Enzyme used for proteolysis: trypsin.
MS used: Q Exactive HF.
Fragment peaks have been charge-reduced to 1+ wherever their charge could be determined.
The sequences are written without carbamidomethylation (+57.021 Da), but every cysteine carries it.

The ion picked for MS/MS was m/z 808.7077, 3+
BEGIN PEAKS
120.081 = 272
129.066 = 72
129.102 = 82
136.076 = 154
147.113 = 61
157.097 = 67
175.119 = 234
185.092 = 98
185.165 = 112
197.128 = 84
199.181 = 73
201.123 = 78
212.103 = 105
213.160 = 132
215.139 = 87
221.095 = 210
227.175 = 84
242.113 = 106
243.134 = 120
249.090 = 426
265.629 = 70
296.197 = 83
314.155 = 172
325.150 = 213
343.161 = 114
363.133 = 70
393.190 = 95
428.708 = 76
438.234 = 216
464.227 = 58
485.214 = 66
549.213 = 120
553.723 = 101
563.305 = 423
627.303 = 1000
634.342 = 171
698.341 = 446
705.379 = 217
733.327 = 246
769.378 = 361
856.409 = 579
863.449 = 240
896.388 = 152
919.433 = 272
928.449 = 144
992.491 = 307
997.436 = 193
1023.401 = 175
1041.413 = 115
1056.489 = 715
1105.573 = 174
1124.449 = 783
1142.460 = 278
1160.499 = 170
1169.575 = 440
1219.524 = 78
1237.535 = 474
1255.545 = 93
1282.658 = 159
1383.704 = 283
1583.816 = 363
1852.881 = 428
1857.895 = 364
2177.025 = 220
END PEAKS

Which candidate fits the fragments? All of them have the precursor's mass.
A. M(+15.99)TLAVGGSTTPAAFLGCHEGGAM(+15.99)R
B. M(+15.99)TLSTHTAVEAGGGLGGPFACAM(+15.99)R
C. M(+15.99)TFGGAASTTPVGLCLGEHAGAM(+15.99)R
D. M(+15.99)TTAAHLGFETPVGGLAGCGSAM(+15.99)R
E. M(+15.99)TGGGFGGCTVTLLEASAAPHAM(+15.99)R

Option E: M(+15.99)TGGGFGGCTVTLLEASAAPHAM(+15.99)R. Matching b and y ions: 3 for A, 3 for B, 3 for C, 3 for D and 21 for E.

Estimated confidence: 0.99
Ion assignments: 120.081 is imm F; 175.119 is y1+; 185.092 is b2-CH4SO+; 197.128 is int(TL-H2O); 199.181 is int(LL-CO); 201.123 is int(TV); 215.139 is int(TL); 221.095 is a2+; 227.175 is int(LL); 242.113 is b3-CH4SO+; 243.134 is int(LE); 249.090 is b2+; 265.629 is y4++; 314.155 is y5++; 363.133 is b4+; 393.190 is y3+; 428.708 is y8++; 464.227 is y9++; 549.213 is b6-H2O+; 563.305 is y5-CH4SO+; 627.303 is y5+; 634.342 is y6-CH4SO+; 698.341 is y6+; 705.379 is y7-CH4SO+; 769.378 is y7+; 856.409 is y8+; 863.449 is y9-CH4SO+; 992.491 is y10-CH4SO+; 1023.401 is b11-H2O+; 1041.413 is b11+; 1056.489 is y10+; 1105.573 is y11-CH4SO+; 1124.449 is b12-H2O+; 1142.460 is b12+; 1169.575 is y11+; 1237.535 is b13-H2O+; 1255.545 is b13+; 1282.658 is y12+; 1383.704 is y13+; 1583.816 is y15+; 1857.895 is y18+